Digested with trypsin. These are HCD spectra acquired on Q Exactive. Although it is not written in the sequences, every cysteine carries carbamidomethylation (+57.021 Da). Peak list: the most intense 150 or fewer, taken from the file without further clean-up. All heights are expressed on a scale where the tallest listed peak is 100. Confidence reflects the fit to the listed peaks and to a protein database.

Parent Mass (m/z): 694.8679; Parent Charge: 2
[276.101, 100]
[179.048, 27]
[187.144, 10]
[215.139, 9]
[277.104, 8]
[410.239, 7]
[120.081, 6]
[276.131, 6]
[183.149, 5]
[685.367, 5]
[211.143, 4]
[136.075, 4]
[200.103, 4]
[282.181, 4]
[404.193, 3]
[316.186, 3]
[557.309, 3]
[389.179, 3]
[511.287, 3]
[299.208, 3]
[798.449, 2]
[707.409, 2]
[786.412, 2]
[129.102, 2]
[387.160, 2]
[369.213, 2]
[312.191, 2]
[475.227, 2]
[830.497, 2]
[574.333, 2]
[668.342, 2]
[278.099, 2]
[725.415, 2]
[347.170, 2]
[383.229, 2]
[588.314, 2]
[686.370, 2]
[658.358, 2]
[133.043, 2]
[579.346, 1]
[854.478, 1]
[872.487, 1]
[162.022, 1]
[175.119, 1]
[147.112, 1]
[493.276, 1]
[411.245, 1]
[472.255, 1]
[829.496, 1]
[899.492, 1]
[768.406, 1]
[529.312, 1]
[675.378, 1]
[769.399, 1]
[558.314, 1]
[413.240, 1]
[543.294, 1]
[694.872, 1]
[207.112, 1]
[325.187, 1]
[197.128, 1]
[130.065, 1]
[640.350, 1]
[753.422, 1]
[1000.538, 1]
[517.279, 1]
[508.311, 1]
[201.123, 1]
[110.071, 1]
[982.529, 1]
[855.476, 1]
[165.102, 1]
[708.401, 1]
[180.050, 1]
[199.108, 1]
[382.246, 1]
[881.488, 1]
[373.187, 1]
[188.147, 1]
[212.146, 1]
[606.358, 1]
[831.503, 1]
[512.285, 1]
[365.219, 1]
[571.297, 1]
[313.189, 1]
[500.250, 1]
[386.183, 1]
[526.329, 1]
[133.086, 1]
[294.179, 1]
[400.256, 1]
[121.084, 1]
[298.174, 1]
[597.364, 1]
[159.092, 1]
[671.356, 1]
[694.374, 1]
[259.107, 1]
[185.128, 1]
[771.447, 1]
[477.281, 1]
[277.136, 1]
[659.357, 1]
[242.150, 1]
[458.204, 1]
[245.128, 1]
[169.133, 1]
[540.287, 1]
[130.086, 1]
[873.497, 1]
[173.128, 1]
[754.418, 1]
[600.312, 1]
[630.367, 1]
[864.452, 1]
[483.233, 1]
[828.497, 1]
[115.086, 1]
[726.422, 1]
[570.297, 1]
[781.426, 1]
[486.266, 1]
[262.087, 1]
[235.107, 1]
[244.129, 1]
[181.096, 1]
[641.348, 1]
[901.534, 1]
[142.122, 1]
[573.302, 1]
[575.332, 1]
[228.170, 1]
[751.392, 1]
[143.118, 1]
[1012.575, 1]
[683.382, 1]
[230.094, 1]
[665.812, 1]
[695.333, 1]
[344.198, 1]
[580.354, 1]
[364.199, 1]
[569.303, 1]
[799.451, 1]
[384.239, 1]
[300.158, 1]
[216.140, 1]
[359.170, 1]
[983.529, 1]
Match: TITPIAQFQIPC
Reliability: secure
Modifications: only the fixed ones
Elemental formula: C63H101N15O18S
Calculated mass: 1387.7170 Da
Matched intensity: 72%
Cleavages seen: 9 of 11
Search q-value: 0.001
Measured neutral mass: 1387.721 Da
Interpreted peaks: 120.081 is imm(F) | 121.084 is imm(F)+i | 133.043 is imm(C(cam)) | 179.048 is y1 | 180.050 is y1+i | 181.096 is TP-H2O internal | 183.149 is PI-CO internal | 185.128 is IA internal | 187.144 is a2 | 188.147 is a2+i | 197.128 is b2-H2O | 199.108 is TP internal | 200.103 is AQ internal | 211.143 is PI internal | 212.146 is PI internal+i | 215.139 is b2 | 216.140 is b2+i | 242.150 is QI internal | 276.101 is y2 | 276.131 is QF internal | 277.104 is y2+i | 277.136 is QF internal+i | 282.181 is PIA internal | 294.179 is ITP-H2O internal | 298.174 is b3-H2O | 312.191 is ITP internal | 313.189 is IAQ internal | 316.186 is b3 | 347.170 is AQF internal | 383.229 is TPIA internal | 404.193 is QFQ internal | 410.239 is PIAQ internal | 411.245 is PIAQ internal+i | 413.240 is b4 | 475.227 is AQFQ internal | 508.311 is b5-H2O | 517.279 is QFQI internal | 557.309 is PIAQF internal | 558.314 is PIAQF internal+i | 579.346 is b6-H2O | 580.354 is b6-H2O+i | 597.364 is b6 | 685.367 is PIAQFQ internal | 686.370 is PIAQFQ internal+i | 707.409 is b7-H2O | 725.415 is b7 | 726.422 is b7+i | 854.478 is b8-H2O | 855.476 is b8-H2O+i | 872.487 is b8 | 873.497 is b8+i | 982.529 is b9-H2O | 983.529 is b9-H2O+i | 1000.538 is b9